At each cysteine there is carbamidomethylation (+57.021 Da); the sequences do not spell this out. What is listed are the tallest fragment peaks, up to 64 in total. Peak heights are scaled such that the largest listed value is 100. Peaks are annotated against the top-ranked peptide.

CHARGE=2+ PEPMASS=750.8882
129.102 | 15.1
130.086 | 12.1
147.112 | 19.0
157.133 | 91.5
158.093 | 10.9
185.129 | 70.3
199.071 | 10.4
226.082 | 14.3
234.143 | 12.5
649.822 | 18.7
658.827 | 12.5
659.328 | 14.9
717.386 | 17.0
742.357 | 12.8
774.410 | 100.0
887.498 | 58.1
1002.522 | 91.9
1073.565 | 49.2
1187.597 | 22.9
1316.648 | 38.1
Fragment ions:
| m/z | ion |
|---|---|
| 129.102 | y1-H2O |
| 130.086 | y1-NH3 |
| 147.112 | y1 |
| 157.133 | a2 |
| 185.129 | b2 |
| 649.822 | y12-H2O++ |
| 658.827 | y12++ |
| 659.328 | y12++ M+1 |
| 717.386 | y6 |
| 774.410 | y7 |
| 887.498 | y8 |
| 1002.522 | y9 |
| 1073.565 | y10 |
| 1187.597 | y11 |
| 1316.648 | y12 |
Peptide: ALENADLGGDRLEK (prob. 99%)
Modifications: none
Calculated mass: 1499.7580 Da
Error: +2.6 ppm
Share of listed intensity explained: 91%
Bonds covered: 8 of 13
From protein: 3-oxoacyl-[acyl-carrier-protein] synthase I, chloroplastic (LOC101267959, A0A3Q7F246)
Observed mass: 1499.762 Da
Residues the ladder does not order: A1-L2, G9-E13

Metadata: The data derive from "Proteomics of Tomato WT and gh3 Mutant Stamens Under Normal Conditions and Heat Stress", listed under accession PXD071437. The sample analysed here came from Solanum lycopersicum. Experimental condition: strain: Micro-Tom; material: stamens from 10 mm floral buds. Protein cleavage by trypsin. The peptides were measured on Q Exactive.